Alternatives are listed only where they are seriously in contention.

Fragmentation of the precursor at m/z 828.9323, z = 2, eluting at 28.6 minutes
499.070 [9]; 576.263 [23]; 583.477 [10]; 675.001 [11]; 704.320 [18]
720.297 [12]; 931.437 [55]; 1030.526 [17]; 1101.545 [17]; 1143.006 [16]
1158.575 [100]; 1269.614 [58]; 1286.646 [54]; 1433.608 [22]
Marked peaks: y11 = 1158.575 | y12-17 = 1269.614 | y8 = 931.437 | y12 = 1286.646 | y5 = 576.263 | y6 = 704.320 | y9 = 1030.526 | y10 = 1101.545
Call: LTGVQGAVNIQGEDQK [90%]
Elemental formula: C69H117N21O26 | Theoretical neutral mass: 1655.8479 Da | Precursor mass error: +1.3 ppm | Explained intensity: 81% | Bond coverage: 7 of 15 | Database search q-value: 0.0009 | Precursor neutral mass: 1655.850 Da

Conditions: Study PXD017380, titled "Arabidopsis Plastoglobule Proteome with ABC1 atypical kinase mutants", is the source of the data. Derived from Arabidopsis thaliana. Proteins were digested with trypsin. Mass spectrometer: Q Exactive.